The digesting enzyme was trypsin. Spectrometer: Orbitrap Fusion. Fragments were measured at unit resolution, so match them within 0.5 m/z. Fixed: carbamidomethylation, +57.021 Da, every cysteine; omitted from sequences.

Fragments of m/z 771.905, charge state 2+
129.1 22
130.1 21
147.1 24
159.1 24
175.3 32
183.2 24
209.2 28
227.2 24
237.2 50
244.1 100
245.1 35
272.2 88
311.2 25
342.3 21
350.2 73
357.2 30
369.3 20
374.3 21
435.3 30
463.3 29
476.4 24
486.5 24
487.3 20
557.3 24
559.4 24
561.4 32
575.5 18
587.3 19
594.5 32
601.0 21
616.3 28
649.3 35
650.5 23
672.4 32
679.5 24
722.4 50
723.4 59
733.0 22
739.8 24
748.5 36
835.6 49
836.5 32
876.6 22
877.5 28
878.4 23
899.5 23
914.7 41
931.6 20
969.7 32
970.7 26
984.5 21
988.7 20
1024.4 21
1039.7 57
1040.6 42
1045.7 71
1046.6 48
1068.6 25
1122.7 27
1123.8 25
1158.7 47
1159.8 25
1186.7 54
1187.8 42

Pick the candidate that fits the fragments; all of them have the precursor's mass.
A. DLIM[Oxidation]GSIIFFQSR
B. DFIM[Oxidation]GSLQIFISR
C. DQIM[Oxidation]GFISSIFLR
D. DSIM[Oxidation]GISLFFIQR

Best fit: C
A count of matched b and y ions gives 3 for A, 2 for B, 10 for C and 2 for D.

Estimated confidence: confident, 99%
Identified fragments: [(175.3, "y(1)"), (435.3, "y(3)"), (722.4, "y(6)"), (835.6, "y(7)"), (1039.7, "y(9)"), (1186.7, "y(10)"), (244.1, "b(2)"), (357.2, "b(3)"), (561.4, "b(5)"), (227.2, "b(2)-NH3"), (476.4, "a(4)"), (836.5, "y(7)+i"), (1040.6, "y(9)+i"), (1187.8, "y(10)+i")]